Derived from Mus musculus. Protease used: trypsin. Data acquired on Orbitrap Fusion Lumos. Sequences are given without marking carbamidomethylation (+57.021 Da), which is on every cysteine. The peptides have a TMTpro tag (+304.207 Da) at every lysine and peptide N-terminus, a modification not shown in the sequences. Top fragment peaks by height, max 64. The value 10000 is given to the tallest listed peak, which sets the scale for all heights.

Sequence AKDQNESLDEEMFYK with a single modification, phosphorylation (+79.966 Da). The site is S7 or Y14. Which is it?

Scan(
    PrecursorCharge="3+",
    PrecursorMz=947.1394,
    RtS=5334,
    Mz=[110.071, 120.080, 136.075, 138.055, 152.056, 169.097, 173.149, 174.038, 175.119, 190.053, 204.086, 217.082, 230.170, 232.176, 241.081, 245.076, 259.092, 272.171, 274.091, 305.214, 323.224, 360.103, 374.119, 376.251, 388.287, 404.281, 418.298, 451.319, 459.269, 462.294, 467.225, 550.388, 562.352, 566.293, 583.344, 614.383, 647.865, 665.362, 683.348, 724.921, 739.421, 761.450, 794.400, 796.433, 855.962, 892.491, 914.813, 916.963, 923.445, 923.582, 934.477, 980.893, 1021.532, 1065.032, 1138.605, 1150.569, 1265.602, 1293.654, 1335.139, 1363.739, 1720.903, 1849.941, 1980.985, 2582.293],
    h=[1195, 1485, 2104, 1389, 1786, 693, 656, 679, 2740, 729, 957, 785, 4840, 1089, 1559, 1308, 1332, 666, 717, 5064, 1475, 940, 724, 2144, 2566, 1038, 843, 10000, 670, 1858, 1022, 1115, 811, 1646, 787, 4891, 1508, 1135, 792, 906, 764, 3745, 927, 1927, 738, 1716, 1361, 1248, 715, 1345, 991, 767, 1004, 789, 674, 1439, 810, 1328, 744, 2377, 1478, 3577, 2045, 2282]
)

The signal assigned to y2 at 614.383, y3 at 761.450 and y4 at 892.491 is compatible with S7 and not with Y14. S7 carries the modification: AKDQNES[Phospho]LDEEMFYK.

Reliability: very high, 99%
Peak identities: 120.080 [F immonium] | 136.075 [Y immonium] | 217.082 [DE-28 internal] | 241.081 [EE-18 internal] | 245.076 [DE internal] | 259.092 [EE internal] | 305.214 [whole tag] | 374.119 [DEE internal] | 376.251 [b1] | 451.319 [y1] | 462.294 [b3^2] | 583.344 [b5^2] | 614.383 [y2] | 647.865 [b6^2] | 761.450 [y3] | 796.433 [b9-98^2] | 892.491 [y4] | 923.582 [b3] | 1021.532 [y5] | 1150.569 [y6] | 1265.602 [y7] | 1363.739 [b7-98] | 1720.903 [b10-98] | 1849.941 [b11-98] | 1980.985 [b12-98]